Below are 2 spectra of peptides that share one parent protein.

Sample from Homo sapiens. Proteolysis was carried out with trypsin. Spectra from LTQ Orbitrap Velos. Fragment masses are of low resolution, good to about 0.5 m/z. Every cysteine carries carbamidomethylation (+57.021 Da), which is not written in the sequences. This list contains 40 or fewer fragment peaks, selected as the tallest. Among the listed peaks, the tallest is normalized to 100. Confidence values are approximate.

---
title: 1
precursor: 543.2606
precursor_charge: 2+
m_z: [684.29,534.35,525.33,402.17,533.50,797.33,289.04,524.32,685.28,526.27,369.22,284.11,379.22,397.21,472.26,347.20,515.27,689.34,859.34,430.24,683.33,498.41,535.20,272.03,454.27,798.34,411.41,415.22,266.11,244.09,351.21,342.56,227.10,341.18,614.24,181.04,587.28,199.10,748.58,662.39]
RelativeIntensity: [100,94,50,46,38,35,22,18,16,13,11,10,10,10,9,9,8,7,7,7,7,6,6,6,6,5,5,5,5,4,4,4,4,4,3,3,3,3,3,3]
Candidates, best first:
1. CQLPDGSFR(+6.02) - 99%
Explained peaks:
y1	181.04
y3	415.22
y4	472.26
y5	587.28
y6	684.29
y7	797.33
b2	289.04
b3	402.17
b5	614.24
y3-H2O	397.21
b2-NH3	272.03
prec-H2O^2	534.35
y6 13C	685.28
y7 13C	798.34

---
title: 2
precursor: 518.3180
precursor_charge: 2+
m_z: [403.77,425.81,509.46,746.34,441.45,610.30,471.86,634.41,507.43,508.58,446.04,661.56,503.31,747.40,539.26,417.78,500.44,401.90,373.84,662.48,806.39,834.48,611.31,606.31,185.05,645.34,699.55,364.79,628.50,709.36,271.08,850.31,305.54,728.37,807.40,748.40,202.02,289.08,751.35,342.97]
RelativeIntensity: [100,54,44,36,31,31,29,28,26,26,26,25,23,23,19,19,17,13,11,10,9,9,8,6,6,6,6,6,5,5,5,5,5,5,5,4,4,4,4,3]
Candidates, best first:
1. SNSLISIK(+8.01)R(+10.01) - 90%
Explained peaks:
y5	634.41
y7	834.48
b2	202.02
b3	289.08
y4-H2O	503.31
b3-H2O	271.08
prec-H2O^2	509.46

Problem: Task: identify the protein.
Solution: U5 small nuclear ribonucleoprotein 200 kDa helicase (SNRNP200, O75643).